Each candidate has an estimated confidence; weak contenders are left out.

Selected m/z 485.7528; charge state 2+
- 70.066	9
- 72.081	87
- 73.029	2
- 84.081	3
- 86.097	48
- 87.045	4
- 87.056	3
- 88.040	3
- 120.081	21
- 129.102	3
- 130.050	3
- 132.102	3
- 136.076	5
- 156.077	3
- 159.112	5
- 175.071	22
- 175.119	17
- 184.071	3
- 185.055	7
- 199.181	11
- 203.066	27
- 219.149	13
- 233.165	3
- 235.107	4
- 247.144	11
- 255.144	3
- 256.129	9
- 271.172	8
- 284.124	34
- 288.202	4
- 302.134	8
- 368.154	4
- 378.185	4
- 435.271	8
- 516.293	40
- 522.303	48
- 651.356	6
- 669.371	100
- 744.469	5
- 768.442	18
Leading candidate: DSVFSFIR
Chance of being right: 99%
Chemical formula: C45H67N11O13 | Precursor mass error: -1.0 ppm | Backbone bonds with an ion: 6 of 7 | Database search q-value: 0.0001
Peak labels: y5 = 669.37 | V immonium = 72.08 | L/I immonium = 86.10 | y4 = 522.30 | b3-H2O = 284.12 | b2 = 203.07 | a2 = 175.07 | F immonium = 120.08 | y6 = 768.44 | y1 = 175.12 | internal VF-CO = 219.15 | internal VF = 247.14 | y3 = 435.27 | b3 = 302.13 | b2-H2O = 185.06 | y5-H2O = 651.36 | y2 = 288.20 | internal FS = 235.11 | a1 = 88.04

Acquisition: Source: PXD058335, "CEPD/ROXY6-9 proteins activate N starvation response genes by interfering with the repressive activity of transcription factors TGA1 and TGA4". The sample was sourced from Arabidopsis thaliana. Roots labeled with 150 µM biotin for 1 h; streptavidin bead enrichment of biotinylated proteins, SDS-PAGE in-gel trypsin digest, C18 StageTip cleanup; nanoLC-MS/MS on Q Exactive HF, DDA top10 HCD. Enzyme used for proteolysis: trypsin. Spectrometer: Q Exactive HF. Fragment m/z values are singly charged equivalents where a charge could be assigned, and as recorded otherwise.